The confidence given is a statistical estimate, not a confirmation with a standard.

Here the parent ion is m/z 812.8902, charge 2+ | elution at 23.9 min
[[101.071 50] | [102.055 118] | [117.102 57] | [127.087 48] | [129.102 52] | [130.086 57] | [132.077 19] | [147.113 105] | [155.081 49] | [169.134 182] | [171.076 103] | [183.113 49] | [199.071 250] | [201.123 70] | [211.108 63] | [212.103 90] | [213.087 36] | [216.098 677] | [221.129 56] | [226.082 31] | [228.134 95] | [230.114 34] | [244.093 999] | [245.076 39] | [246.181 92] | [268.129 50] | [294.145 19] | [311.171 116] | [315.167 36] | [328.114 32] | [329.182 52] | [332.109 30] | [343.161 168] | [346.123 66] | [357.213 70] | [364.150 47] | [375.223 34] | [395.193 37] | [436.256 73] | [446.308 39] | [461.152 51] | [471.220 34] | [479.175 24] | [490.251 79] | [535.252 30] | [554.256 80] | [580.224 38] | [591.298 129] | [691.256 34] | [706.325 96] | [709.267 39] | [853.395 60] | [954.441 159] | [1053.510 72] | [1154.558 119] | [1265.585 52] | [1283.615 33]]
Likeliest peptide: [+57.0215]-GEVQTVTFDTDEVK
Confidence: likely
Neutral mass: 1623.766 Da
Fragment matches:
ion	m/z
y1	147.113
y2	246.181
y3	375.223
y4	490.251
y5	591.298
y6	706.325
y7	853.395
y8	954.441
y9	1053.510
y10	1154.558
b2	244.093
b3	343.161
b4	471.220
y1-H2O	129.102
y1-NH3	130.086
y3-H2O	357.213
y11-NH3	1265.585
b2-H2O	226.082
b5-H2O	554.256
a2	216.098
a3	315.167
internal TV-H2O	183.113
internal TV	201.123
internal QT-H2O	212.103
internal VQ	228.134
internal QT	230.114
internal DE	245.076
internal VQT-H2O	311.171
internal TDE-H2O	328.114
internal VQT	329.182
internal DTD	332.109
internal TDE	346.123
internal TFD	364.150
internal DTDE	461.152
internal FDTD	479.175
imm. Q	101.071
imm. E	102.055

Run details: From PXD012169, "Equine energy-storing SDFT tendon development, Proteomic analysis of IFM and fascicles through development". The sample is from Equus caballus. Cleavage enzyme: trypsin. Instrument: Q Exactive.